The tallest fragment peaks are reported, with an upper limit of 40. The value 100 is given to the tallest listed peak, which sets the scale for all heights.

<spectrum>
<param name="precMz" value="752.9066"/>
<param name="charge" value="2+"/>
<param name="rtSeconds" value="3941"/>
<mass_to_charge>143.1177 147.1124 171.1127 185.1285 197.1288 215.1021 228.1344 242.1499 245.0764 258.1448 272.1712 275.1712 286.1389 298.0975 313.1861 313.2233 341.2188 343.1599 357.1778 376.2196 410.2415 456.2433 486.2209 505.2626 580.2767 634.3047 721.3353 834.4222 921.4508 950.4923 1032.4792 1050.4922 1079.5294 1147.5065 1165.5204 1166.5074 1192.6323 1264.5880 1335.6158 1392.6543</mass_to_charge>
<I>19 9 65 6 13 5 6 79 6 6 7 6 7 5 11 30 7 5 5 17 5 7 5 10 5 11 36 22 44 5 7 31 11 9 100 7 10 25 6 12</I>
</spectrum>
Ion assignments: y9 1079.5294; b3 313.1861; y10 1192.6323; y1 147.1124; b2 185.1285; y8 950.4923; y5 580.2767
ID: IAQLEEIKQSSMK
Conf.: highly likely
Modified residues: none
Theoretical neutral mass: 1503.7967 Da
Precursor error: +1.3 ppm
Explained intensity: 8%
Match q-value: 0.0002
Protein: ATP synthase peripheral stalk subunit b, mitochondrial (Atp5pb, P19511)
Protein positions: 132-144
Species: Rattus norvegicus
Order not fixed by the main ion series: I1-A2, E6-K8, Q9-M12
Probable second peptide in the scan: LGAVDESLSEETQK, 2+, precursor 753.37. Ions: b2 171.1127; b3 242.1499; y2 275.1712; b4 341.2188; y3 376.2196; b5 456.2433; y4 505.2626; y5 634.3047; y6 721.3353; y7 834.4222; y8 921.4508; y9 1050.4922; y10 1165.5204; y11 1264.5880; y12 1335.6158

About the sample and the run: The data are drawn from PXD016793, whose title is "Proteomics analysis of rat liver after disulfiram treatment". The sample material stems from Rattus norvegicus. Cleaved with trypsin. Instrument = Q Exactive; fragmentation = HCD.